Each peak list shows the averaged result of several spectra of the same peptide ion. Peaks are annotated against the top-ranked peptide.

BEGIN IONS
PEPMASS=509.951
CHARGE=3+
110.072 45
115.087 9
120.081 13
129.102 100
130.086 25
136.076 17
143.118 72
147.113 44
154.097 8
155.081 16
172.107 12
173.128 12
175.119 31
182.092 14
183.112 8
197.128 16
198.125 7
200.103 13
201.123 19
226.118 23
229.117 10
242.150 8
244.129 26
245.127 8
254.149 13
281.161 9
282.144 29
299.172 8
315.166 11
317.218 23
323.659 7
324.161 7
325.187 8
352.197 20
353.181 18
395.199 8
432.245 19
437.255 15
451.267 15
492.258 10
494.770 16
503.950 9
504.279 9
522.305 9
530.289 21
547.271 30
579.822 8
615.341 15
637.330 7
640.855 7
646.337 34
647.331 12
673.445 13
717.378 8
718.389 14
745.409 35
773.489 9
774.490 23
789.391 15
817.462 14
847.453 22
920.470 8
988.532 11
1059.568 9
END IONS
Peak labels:
  147.11 y1 +K
  317.22 y3 +GI
  432.25 y4 +D
  547.27 y5 +N[+0.9840]
  646.34 y6 +V
  745.41 y7 +V
  437.26 y8 2+ +K
  988.53 y9 +N[+0.9840]
  494.77 y9 2+
  1059.57 y10 +A
  530.29 y10 2+
  579.82 y11 2+ +V
  615.34 y12 2+ +A
  200.10 b2 +QA
  299.17 b3 +V
  129.10 y1-H2O
  130.09 y1-NH3
  182.09 b2-H2O
  281.16 b3-H2O
  282.14 b3-NH3
  352.20 b4-H2O
  353.18 b4-NH3
  451.27 b5-H2O
  522.31 b6-H2O
  637.33 b7-H2O
  172.11 a2
  503.95 precursor-H2O 3+
  504.28 precursor-NH3 3+
  242.15 internal AVA
  244.13 internal N[+0.9840]K
  315.17 internal AN[+0.9840]K
  647.33 y6 M+1
Leading candidate: QAVAVAN[+0.9840]KVVN[+0.9840]DGIK - 0.99
Modified residues: deamidation on N7 and deamidation on N11
Cleavages seen: 12 of 14
Protein's organism: Escherichia coli
Order not fixed by the main ion series: Q1-A2, G13-I14

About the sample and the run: The sample originates from Escherichia coli. Spectra were acquired by HCD fragmentation.